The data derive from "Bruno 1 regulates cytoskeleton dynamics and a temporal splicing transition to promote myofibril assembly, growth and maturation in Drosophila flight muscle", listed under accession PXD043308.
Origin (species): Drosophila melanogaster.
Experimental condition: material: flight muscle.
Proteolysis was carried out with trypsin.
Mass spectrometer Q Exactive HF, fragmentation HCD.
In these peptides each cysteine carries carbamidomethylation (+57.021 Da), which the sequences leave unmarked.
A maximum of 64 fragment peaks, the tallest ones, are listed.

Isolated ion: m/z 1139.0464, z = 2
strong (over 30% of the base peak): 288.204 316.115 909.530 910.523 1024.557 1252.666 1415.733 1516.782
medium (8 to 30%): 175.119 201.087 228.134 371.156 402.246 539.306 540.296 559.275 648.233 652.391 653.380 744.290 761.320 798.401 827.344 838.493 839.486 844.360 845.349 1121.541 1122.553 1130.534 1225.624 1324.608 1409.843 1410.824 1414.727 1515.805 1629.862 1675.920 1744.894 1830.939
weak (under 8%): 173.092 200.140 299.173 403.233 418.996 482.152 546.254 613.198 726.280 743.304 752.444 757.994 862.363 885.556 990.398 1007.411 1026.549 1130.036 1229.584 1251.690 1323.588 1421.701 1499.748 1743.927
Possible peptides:
1) AEDMSNLTYLN[+0.9840]DASVLHNLR (fairly confident)
Formula: C96H153N27O35S
Calculated monoisotopic mass: 2276.0743 Da
Error: +1.7 ppm
Intensity explained: 65%
Cleavages seen: 15 of 19
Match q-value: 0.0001
Neutral mass: 2276.078 Da
Labelled peaks:
a2: 173.092
y1: 175.119
internal NL-CO: 200.140
b2: 201.087
internal NL: 228.134
y2: 288.204
b3: 316.115
y3: 402.246
y4: 539.306
b6: 648.233
y5: 652.391
b7-H2O: 743.304
b7-NH3: 744.290
b7: 761.320
y7: 838.493
b8-H2O: 844.360
b8: 862.363
y8: 909.530
b9-H2O: 1007.411
y9: 1024.557
y10-NH3: 1122.553
prec-H2O^2+: 1130.036
prec-NH3^2+: 1130.534
y11: 1252.666
y12: 1415.733
y13-NH3: 1499.748
y13: 1516.782
y14: 1629.862
y16: 1830.939